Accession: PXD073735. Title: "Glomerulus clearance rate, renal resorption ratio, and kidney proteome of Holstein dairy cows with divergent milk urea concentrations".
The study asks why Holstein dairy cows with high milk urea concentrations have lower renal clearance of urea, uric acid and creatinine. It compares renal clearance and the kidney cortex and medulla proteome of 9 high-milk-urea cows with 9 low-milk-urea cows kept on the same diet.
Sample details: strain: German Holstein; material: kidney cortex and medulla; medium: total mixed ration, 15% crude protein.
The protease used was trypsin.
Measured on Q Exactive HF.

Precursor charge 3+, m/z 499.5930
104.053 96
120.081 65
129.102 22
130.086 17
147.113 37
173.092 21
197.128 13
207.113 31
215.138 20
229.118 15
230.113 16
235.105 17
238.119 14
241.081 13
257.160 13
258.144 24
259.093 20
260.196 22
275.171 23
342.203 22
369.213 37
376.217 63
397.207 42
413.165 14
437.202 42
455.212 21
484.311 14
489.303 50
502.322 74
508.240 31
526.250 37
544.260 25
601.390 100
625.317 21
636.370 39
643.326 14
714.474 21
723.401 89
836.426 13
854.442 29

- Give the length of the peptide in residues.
  13 residues.

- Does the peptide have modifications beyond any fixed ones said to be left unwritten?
  No, there is none to report.

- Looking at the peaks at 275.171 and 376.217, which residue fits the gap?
  Taking the difference yields 101.046, in agreement with threonine (T), residue mass 101.048.

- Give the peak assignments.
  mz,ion
147.113,y1 +K
275.171,y2 +Q
376.217,y3 +T
489.303,y4 +L
636.370,y5 +F
723.401,y6 +S
854.442,y7 +M
259.093,b2 +EE
544.260,b5 +LTA
643.326,b6 +V
129.102,y1-18
130.086,y1-17
257.160,y2-18
258.144,y2-17
836.426,y7-18
241.081,b2-18
455.212,b4-18
526.250,b5-18
625.317,b6-18
173.092,internal TA
197.128,internal LT-18
207.113,internal SF-28
215.138,internal LT
230.113,internal TQ
235.105,internal SF
104.053,imm M
120.081,imm F

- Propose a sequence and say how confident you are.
  EELTAVMSFLTQK
Conf.: 0.99